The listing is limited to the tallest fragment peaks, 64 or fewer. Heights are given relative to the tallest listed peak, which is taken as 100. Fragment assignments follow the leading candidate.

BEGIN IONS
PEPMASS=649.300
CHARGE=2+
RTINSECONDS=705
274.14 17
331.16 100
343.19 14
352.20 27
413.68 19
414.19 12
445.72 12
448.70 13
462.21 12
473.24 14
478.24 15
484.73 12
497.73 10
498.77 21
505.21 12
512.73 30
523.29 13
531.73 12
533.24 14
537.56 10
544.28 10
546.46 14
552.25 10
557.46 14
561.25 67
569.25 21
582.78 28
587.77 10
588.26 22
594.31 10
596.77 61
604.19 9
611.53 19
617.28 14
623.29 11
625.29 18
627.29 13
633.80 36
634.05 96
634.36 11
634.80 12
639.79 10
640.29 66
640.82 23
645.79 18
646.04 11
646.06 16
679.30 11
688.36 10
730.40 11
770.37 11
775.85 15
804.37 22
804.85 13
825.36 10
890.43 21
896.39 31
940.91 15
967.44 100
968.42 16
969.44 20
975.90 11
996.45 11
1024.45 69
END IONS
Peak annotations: y3 = 274.14, y4 = 331.16, y6 = 473.24, b3 = 352.20, b7 = 825.36, b8 = 896.39, b8++ = 448.70, b9 = 967.44, b10 = 1024.45, b10++ = 512.73, b11++ = 561.25, b12++ = 596.77, b11-H2O++ = 552.25, b12-H2O++ = 587.77, b12-NH3++ = 588.26, a10 = 996.45, p-H2O++ = 640.29
Putative peptide: TLHPDNM[+15.9949]AAGPAS (90%); else TLHP[+15.9949]DNMAAGPAS (5%)
The site of the modification is ambiguous.
Mods: oxidation on M7 | Calculated monoisotopic mass: 1296.5769 Da | Bonds covered: 7 of 12 | Measured neutral mass: 1296.585 Da | Specificity: one end was not made by the enzyme | Stretches of unproven order: T1-H3, P4-M7

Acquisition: The proteins were cleaved with trypsin. The instrument used was timsTOF Pro.